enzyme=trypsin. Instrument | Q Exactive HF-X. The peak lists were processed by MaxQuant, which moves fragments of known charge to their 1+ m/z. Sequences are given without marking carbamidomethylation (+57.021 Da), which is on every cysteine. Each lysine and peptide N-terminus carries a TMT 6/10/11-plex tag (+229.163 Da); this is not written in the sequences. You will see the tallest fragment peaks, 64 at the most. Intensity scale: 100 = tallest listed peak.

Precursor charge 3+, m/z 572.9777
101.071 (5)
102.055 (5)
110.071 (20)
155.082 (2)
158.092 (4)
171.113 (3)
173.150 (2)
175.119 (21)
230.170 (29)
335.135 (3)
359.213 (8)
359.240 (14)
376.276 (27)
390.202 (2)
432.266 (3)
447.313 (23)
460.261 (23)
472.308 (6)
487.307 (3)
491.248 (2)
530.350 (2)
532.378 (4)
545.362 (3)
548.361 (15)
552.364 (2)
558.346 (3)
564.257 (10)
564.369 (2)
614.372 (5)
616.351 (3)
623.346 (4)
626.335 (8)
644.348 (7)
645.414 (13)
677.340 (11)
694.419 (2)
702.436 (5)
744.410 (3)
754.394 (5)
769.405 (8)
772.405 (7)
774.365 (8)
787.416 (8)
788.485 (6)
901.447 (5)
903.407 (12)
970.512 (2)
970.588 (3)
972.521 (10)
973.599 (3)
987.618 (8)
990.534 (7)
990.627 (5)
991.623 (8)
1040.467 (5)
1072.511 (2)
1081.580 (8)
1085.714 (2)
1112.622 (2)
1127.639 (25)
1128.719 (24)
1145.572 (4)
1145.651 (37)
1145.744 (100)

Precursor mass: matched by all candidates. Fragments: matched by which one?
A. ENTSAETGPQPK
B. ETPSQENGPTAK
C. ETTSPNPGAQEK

B fits best. b and y ions matched in the spectrum: 2 for A, 11 for B and 4 for C.

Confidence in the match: 99%
Peaks accounted for:
376.28: y1
447.31: y2
548.36: y3
645.41: y4
702.44: y5
359.21: b1
460.26: b2
644.35: b4
772.41: b5
901.45: b6
1072.51: b8
530.35: y3-H2O
626.34: b4-H2O
754.39: b5-H2O
432.27: a2
616.35: a4
744.41: a5
101.07: immonium Q
102.06: immonium E
230.17: whole tag